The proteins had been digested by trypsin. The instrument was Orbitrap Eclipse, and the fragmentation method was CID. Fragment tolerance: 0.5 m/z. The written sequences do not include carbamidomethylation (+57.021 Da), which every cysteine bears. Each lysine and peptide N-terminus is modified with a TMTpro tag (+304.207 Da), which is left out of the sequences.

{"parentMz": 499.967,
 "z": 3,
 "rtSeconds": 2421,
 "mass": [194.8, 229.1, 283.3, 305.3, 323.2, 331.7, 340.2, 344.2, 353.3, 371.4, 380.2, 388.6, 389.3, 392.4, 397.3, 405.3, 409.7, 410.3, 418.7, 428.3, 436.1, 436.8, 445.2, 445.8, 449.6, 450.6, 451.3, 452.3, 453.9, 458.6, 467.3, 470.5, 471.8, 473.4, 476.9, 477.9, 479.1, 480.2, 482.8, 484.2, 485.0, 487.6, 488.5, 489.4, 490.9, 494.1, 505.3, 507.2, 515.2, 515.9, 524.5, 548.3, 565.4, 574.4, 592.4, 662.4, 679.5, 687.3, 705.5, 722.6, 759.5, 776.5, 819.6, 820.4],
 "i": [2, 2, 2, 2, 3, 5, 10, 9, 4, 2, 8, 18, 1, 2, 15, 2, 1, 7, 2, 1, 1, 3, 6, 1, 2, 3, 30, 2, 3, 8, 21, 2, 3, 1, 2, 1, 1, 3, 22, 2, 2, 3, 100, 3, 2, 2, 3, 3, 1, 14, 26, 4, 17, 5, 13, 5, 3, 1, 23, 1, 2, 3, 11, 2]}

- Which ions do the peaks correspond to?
  451.3 [y1]; 565.4 [y2]; 283.3 [y2++]; 679.5 [y3]; 340.2 [y3++]; 397.3 [y4++]; 453.9 [y5++]; 505.3 [b2]; 592.4 [b3]; 705.5 [b4]; 353.3 [b4++]; 819.6 [b5]; 410.3 [b5++]; 467.3 [b6++]; 524.5 [b7++]; 662.4 [y3-NH3]; 776.5 [y4-NH3]; 488.5 [y6-H2O++]; 574.4 [b3-H2O]; 344.2 [b4-H2O++]; 452.3 [y1 isotope]; 820.4 [b5 isotope]

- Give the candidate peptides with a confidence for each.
  SLSLNNNK 99%

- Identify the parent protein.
  Leucine-rich repeat-containing protein 57 (LRRC57, Q8N9N7), residues 66 to 73.